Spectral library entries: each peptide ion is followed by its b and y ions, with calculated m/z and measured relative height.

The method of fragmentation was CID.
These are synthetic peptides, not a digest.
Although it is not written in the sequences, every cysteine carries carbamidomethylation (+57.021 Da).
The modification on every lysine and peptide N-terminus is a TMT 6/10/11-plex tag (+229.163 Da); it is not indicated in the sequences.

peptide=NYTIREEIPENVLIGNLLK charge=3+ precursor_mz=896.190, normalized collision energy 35
344.213 30 b1
376.276 240 y1
439.258 20 b5++
443.800 10 y6++
489.360 360 y2
500.342 10 y7++
503.780 30 b6++
507.276 30 b2
568.301 220 b7++
602.444 140 y3
608.324 30 b3
624.843 210 b8++
673.369 30 b9++
716.487 220 y4
719.945 60 y11++
721.408 40 b4
737.891 320 b10++
773.508 999 y5
776.487 10 y12++
794.912 939 b11++
844.446 689 b12++
877.509 20 b5
886.592 340 y6
900.988 470 b13++
957.530 470 b14++
983.580 30 y15++
986.041 340 b15++
999.676 280 y7
1006.552 10 b6
1040.122 20 y16++
1043.062 420 b16++
1090.646 90 y17++
1098.745 50 y8
1099.605 340 b17++
1135.594 100 b7
1156.147 300 b18++
1172.178 90 y18++
1212.788 80 y9
1248.679 350 b8
1438.883 110 y11
1474.774 20 b10
1551.967 30 y12
1588.817 20 b11
1681.010 10 y13
1687.885 40 b12
1800.969 40 b13

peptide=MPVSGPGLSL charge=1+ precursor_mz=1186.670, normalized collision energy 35
361.211 150 b1
458.263 60 b2
486.292 120 y5
543.314 90 y6
557.332 360 b3
630.346 120 y7
644.364 430 b4
701.385 460 b5
798.438 20 b6
826.467 999 y9
855.460 240 b7
968.544 969 b8
1055.576 619 b9

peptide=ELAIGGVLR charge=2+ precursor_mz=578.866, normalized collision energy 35
175.119 160 y1
288.203 20 y2
359.213 490 b1
387.271 10 y3
444.293 120 y4
472.297 330 b2
501.314 310 y5
543.334 539 b3
614.398 280 y6
656.418 420 b4
685.436 519 y7
713.440 170 b5
770.461 599 b6
798.520 849 y8
869.529 999 b7
982.613 480 b8

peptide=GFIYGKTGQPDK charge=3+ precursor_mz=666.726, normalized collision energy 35
287.192 40 b1
358.711 10 y4++
376.276 549 y1
434.260 120 b2
491.303 20 y2
547.344 130 b3
562.847 200 b6++
588.355 519 y3
613.371 170 b7++
616.374 50 y7++
641.882 190 b8++
644.885 200 y8++
705.911 859 b9++
710.407 80 b4
716.414 20 y4
726.417 240 y9++
754.437 10 b10++
767.429 20 b5
773.435 110 y5
782.959 140 y10++
811.951 999 b11++
856.493 90 y11++
874.483 80 y6
1124.687 20 b6
1410.815 30 b9

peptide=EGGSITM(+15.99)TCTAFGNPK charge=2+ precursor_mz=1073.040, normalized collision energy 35
359.213 90 b1
376.276 80 y1
416.234 40 b2
473.328 999 y2
560.288 210 b4
587.371 110 y3
644.393 410 y4
673.372 270 b5
774.419 230 b6
791.461 400 y5
793.399 10 y12++
862.498 230 y6
893.937 10 y15++
921.455 90 b7
963.546 200 y7
1022.503 130 b8
1123.577 180 y8
1182.533 70 b9
1224.624 230 y9
1283.581 100 b10
1354.618 190 b11
1371.660 80 y10
1472.708 150 y11
1501.686 200 b12
1558.708 80 b13
1585.792 30 y12
1672.751 390 b14
1729.845 20 y14
1769.804 20 b15
1786.867 70 y15